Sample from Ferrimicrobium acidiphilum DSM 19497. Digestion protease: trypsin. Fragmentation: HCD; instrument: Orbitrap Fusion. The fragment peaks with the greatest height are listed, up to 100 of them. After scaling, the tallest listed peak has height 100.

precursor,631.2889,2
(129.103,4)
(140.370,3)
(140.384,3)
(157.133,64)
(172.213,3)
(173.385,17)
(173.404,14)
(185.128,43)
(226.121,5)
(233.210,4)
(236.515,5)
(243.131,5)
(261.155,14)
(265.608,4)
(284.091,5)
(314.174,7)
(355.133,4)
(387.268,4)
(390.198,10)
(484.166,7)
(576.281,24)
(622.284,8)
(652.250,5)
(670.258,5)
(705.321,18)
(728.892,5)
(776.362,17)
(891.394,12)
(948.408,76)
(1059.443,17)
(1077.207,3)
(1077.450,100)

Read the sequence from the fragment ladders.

Neutral precursor mass: 1260.563 Da, from m/z 631.2889 at charge 2+.

y ladder from the C-terminus, baseline water + proton = 19.018:
y2 261.155: +242.137 = tentatively E + L/I, or K + N, order unknown
y3 390.198: +129.043 = E
y4 576.281: +186.083 = W
y5 705.321: +129.040 = E
y6 776.362: +71.041 = A
y7 891.394: +115.032 = D
y8 948.408: +57.014 = G
y9 1077.450: +129.042 = E
Spacing between the final y ion and MH+: 184.12 = tentatively A + L/I, order unknown

b series read N-terminus first; origin at a proton (1.007):
b2 185.128: +184.121 = tentatively A + L/I, order unknown
b3 314.174: +129.046 = E

Reading, N- to C-terminus: <184.121>EGDAEWE<242.137> (unresolved stretches are given as masses).

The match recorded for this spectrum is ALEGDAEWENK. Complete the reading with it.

AL weighs 184.121, for the gap of 184.121.
NK weighs 242.138, for the gap of 242.137.
The whole peptide comes to 1260.562 Da, against 1260.563 measured.

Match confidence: 99%
Ions assigned: 1077.45: y9, 948.41: y8, 157.13: a2, 185.13: b2, 576.28: y4, 705.32: y5, 776.36: y6, 1059.44: y9-18, 261.16: y2, 891.39: y7, 390.20: y3, 622.28: prec-18(2+), 314.17: b3, 129.10: y1-18